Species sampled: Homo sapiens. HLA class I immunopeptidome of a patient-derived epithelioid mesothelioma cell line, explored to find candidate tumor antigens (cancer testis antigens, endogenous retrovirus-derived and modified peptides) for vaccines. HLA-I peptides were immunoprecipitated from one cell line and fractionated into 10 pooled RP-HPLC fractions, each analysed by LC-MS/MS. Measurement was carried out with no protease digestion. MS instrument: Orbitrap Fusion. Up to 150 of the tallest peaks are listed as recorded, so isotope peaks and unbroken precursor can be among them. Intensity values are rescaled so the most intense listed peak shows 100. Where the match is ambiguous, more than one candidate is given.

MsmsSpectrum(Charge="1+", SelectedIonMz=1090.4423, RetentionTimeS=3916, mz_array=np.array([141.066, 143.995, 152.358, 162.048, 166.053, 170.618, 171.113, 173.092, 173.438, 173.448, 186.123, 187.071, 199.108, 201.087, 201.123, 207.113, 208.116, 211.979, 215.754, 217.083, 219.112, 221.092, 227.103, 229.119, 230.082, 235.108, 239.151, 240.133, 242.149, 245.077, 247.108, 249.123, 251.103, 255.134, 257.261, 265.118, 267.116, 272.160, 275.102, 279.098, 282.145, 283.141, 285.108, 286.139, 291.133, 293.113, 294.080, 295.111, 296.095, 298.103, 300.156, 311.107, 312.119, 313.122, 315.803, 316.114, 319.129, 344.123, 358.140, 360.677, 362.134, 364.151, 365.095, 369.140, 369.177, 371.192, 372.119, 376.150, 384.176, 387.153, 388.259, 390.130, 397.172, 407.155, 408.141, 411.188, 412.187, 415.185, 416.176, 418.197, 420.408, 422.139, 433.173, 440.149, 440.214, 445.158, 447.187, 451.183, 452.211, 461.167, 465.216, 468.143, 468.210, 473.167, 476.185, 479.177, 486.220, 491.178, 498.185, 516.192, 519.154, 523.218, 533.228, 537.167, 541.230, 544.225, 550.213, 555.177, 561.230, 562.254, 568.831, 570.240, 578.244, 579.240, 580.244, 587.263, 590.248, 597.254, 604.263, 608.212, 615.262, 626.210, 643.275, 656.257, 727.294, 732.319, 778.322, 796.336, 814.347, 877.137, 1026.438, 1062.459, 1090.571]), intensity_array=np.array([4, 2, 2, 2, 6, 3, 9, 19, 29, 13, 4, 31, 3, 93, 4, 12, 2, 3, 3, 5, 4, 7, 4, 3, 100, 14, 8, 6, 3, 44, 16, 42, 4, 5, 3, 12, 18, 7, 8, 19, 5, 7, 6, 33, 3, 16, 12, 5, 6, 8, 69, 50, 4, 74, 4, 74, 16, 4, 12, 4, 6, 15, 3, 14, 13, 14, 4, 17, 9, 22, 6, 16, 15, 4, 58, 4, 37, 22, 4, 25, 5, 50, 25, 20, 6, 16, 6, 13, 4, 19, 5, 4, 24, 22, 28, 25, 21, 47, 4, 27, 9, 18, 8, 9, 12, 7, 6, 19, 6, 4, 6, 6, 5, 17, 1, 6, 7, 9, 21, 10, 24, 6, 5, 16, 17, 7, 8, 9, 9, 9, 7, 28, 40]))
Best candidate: AEVADEYM(+15.99)F (confidence 99%)
Formula: C48H67N9O18S
Mass error: +2.3 ppm
Bonds covered: 6 of 8
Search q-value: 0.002
Observed mass: 1089.435 Da
Explained peaks:
y2 313.122
y3 476.185
b2 201.087
b3 300.156
b4 371.192
b5 486.220
b6 615.262
b7 778.322
y2-CH4SO 249.123
y2-H2O 295.111
y3-CH4SO 412.187
y4-CH4SO 541.230
y5-CH4SO 656.257
y6-CH4SO 727.294
b5-H2O 468.210
b6-H2O 597.254
a2 173.092
a3 272.160
precursor-CH4SO 1026.438
internal-VAD 286.139
internal-ADE-H2O 298.103
internal-ADE 316.114
internal-DEY-H2O 390.130
internal-DEY 408.141
internal-EVAD 415.185
internal-EYM(+15.99)-H2O 422.139
internal-EYM(+15.99) 440.149
internal-ADEY 479.177
internal-DEYM(+15.99) 555.177